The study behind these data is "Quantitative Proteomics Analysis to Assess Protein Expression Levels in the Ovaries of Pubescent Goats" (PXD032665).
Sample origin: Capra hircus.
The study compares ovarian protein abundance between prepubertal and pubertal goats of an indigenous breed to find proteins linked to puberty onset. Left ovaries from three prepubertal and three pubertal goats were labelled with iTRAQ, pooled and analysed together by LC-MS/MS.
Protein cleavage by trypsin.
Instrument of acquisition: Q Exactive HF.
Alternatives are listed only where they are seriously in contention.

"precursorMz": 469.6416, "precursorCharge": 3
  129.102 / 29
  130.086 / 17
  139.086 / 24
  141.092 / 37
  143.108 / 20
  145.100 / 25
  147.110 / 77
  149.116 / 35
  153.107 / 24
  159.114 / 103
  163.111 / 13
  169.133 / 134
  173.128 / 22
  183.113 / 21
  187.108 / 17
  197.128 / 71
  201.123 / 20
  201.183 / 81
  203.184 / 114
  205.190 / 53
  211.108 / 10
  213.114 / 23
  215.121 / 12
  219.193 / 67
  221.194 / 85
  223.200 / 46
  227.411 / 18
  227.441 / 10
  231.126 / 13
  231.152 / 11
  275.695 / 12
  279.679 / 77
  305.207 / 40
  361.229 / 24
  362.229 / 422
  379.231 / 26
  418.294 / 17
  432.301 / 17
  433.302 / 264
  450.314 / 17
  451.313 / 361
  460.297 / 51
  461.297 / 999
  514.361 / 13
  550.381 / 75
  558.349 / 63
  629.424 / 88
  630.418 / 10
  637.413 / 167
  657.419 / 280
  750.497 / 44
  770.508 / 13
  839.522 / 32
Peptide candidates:
1) (itraq8)-GVPVISVK(itraq8): 99%
Elemental formula: C51[13C]14H115N15[15N]2O16; Calculated mass: 1405.9118 Da; Precursor error: -6.3 ppm; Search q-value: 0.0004; Observed mass: 1405.903 Da
Fragment matches: y1 +K(itraq8) = 451.313 | y2 +V = 550.381 | y2++ = 275.695 | y3 +S = 637.413 | y4 +I = 750.497 | b1 +(itraq8)-G = 362.229 | b2 +V = 461.297 | b3 +P = 558.349 | b4 +V = 657.419 | b5 +I = 770.508 | b6-H2O = 839.522 | a2 = 433.302 | a4 = 629.424 | int(VP-CO) = 169.133 | int(IS-CO) = 173.128 | int(IS-H2O) = 183.113 | int(VP) = 197.128 | int(IS) = 201.123 | cleaved tag = 305.207